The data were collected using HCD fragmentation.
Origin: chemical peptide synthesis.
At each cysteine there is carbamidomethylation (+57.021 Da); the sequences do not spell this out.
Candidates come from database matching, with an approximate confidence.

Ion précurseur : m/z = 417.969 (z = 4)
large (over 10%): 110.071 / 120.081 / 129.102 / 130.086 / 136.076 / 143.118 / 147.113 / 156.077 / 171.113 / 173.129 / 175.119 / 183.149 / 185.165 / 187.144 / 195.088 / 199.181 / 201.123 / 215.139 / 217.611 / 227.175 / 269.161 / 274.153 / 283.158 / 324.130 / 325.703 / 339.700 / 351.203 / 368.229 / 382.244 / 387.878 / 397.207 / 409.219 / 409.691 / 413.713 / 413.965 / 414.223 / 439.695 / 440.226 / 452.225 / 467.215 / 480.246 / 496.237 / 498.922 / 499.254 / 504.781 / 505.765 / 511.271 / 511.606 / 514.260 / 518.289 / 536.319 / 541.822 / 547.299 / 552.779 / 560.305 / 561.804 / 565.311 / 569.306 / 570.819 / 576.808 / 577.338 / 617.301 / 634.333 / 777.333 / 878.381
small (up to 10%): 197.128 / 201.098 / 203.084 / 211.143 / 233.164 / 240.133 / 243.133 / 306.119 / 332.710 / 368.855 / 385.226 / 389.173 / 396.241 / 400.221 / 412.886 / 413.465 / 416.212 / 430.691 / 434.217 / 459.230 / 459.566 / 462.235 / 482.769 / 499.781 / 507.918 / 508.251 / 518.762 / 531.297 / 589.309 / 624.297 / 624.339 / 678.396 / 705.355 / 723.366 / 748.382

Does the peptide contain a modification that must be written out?
Negative.

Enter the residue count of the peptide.
14 residues.

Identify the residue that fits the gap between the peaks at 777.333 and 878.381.
The residue mass of threonine (T) is 101.048, which matches the gap of 101.048.

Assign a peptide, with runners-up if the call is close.
  HGEKLIITCHEGFK	99%

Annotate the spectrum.
y8++ at 496.237; y1-H2O at 129.102; y7++ at 439.695; LI-CO internal at 199.181; immonium F at 120.081; y9++ at 552.779; immonium H at 110.071; b5++ at 283.158; b4 at 452.225; y7 at 878.381; b5-H2O++ at 274.153; y1 at 147.113; b6++ at 339.700; b5-H2O at 547.299; y4 at 480.246; LI internal at 227.175; p-NH3++++ at 413.713; y3 at 351.203; y1-NH3 at 130.086; y6 at 777.333; IT internal at 215.139; IT-CO internal at 187.144; y5 at 617.301; p-NH3++++ M+1 at 413.965; b5 at 565.311; b11+++ at 440.226; y13+++ M+1 at 511.606; b3 at 324.130; b2 at 195.088; b10+++ at 397.207; y13+++ at 511.271; b4-H2O++ at 217.611; b3-H2O at 306.119; b12+++ M+1 at 459.566; IT-H2O internal at 197.128; b12+++ at 459.230; b13+++ at 508.251; y6++ at 389.173; y9+++ at 368.855; y4-H2O at 462.235; y7-H2O++ at 430.691; b4-H2O at 434.217; b7++ at 396.241; b6 at 678.396; p-H2O++++ at 413.465

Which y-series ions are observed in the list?
y1, y3, y4, y5, y6, y7, y8, y9 and y13.